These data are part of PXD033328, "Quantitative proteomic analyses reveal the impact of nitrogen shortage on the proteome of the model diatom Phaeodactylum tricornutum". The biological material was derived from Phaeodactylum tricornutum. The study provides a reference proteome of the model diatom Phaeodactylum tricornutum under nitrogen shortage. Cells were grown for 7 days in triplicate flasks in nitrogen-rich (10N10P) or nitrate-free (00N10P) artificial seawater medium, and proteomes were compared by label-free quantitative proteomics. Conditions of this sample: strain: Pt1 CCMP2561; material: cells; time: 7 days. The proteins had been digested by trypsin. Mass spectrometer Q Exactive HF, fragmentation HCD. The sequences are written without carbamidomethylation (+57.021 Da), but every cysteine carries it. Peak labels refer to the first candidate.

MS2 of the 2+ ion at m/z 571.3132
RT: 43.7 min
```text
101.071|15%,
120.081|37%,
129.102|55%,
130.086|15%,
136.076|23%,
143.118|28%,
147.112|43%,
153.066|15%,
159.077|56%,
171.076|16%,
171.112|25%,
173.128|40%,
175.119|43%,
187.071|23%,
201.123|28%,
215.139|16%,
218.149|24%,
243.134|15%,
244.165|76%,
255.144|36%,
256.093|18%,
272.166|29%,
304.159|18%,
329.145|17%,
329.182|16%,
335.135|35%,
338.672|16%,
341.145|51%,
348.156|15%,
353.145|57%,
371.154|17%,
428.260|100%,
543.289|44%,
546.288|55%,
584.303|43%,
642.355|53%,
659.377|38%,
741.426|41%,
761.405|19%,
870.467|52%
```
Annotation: 159.08: b2, 175.12: y1, 244.17: a3, 255.14: y2-NH3, 272.17: b3, 428.26: y4, 543.29: y5, 642.36: y6, 741.43: y7, 870.47: b9
Assignment: TGIEVVDGVPR (high, 99%)
Modifications: none
Share of listed intensity explained: 39%
Backbone bonds with an ion: 8 of 10
Neutral mass: 1140.612 Da
Residues whose order the peaks leave open: T1-G2, G8-V9